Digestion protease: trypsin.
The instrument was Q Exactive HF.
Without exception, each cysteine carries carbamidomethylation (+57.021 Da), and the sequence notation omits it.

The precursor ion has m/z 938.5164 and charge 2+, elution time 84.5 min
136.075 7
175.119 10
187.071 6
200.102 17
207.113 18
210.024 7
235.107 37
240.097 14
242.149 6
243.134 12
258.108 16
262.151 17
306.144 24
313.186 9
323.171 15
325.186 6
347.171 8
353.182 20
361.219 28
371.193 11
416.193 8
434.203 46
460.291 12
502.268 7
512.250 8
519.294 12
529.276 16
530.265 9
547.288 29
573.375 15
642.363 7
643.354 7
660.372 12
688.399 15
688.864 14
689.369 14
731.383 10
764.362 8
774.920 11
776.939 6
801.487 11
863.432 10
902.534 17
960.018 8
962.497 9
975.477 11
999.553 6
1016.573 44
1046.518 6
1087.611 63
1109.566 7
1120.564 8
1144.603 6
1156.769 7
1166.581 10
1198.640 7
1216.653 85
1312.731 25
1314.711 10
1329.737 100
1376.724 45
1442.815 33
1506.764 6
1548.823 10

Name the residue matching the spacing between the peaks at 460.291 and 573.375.
Spacing 113.084 -> leucine or isoleucine (L/I), residue mass 113.084.

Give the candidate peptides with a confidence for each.
1. SFAQILEANTLDLVVSR (prob. 99%)

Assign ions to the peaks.
y12: 1329.737
y11: 1216.653
y10: 1087.611
b4: 434.203
y9: 1016.573
b2: 235.107
y13: 1442.815
b5: 547.288
y3: 361.219
b3: 306.144
a2: 207.113
y2: 262.151
int AQ: 200.102
y8: 902.534
b5-H2O: 529.276
y5: 573.375
y6: 688.399
int LE: 243.134
y4: 460.291
b6: 660.372
a5: 519.294
y7: 801.487
y1: 175.119
int AQI: 313.186
b5-NH3: 530.265
int FAQ: 347.171
b4-H2O: 416.193
y11-H2O: 1198.640
b6-H2O: 642.363
int QI: 242.149
y9-NH3: 999.553
y14-H2O++: 776.939
Looks chimeric with: EQLEPLGFVVEEALM(ox)R, 2+, precursor 938.48. Ions: b2 258.108, b3 371.193, y6 764.362, y7 863.432, y8 962.497, y9 1109.566, y10 1166.581, y12 1376.724